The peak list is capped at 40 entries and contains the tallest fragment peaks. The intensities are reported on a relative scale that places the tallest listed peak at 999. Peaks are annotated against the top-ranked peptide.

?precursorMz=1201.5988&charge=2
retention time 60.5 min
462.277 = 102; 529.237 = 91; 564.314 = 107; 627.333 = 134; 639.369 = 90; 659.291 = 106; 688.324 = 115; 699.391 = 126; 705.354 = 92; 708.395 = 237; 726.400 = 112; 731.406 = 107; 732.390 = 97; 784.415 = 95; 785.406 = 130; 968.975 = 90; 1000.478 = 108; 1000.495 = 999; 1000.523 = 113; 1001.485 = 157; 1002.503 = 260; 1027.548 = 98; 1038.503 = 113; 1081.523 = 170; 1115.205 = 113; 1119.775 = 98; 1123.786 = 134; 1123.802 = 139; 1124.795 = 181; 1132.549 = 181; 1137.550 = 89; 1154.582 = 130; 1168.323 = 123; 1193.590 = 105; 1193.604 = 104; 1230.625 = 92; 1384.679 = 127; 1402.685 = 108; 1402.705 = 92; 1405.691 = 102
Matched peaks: no ion series assigned
Candidates: no peptide assigned

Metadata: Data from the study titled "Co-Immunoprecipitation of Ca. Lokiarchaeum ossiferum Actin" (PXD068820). Species: Candidatus Lokiarchaeum ossiferum. Conditions of this sample: material: formaldehyde-crosslinked cell lysate; treatment: IgG beads (control); extract: immunoprecipitation, on-bead digest. The sample was digested using trypsin. Run on timsTOF HT.